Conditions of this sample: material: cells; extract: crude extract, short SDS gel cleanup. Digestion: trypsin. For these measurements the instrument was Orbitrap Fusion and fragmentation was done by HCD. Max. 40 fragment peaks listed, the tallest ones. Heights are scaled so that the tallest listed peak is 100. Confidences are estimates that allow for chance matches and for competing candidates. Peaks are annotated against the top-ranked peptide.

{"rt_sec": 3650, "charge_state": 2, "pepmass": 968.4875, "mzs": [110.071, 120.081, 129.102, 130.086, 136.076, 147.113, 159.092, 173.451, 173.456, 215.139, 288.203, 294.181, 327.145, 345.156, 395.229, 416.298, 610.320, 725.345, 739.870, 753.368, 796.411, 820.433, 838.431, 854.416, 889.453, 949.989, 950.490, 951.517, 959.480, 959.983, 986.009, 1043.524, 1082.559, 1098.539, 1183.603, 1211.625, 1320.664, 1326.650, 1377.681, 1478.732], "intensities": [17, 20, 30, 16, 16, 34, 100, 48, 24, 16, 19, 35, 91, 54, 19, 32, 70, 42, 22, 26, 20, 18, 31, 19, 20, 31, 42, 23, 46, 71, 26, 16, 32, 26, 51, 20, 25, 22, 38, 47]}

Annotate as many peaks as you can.
| m/z | ion |
|---|---|
| 159.09 | W immonium |
| 327.15 | b3-H2O |
| 959.98 | prec-H2O++ M+1 |
| 610.32 | y6 |
| 345.16 | b3 |
| 1183.60 | y11 |
| 1478.73 | y14 |
| 959.48 | prec-H2O++ |
| 725.35 | y7 |
| 1377.68 | y13 |
| 294.18 | y2 |
| 147.11 | y1 |
| 1082.56 | y10 |
| 838.43 | y8 |
| 129.10 | y1-H2O |
| 1098.54 | b10 |
| 753.37 | b7 |
| 1320.66 | y12 |
| 951.52 | y9 |
| 1326.65 | b12 |
| 739.87 | y14++ |
| 889.45 | y16++ |
| 120.08 | F immonium |
| 1211.63 | b11 |
| 796.41 | y15++ |
| 395.23 | y3 |
| 854.42 | b8 |
| 110.07 | H immonium |
| 215.14 | internal IT |
| 130.09 | y1-NH3 |

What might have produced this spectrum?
{"ASWITGHTMLIDGGTTFK": "almost certain, 99%"}

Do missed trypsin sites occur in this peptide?
No site was missed.

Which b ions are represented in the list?
b3, b7, b8, b10, b11 and b12.

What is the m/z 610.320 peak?
m/z 610.320 is identified as y6, representing the last 6 residues (GGTTFK), charge 1+.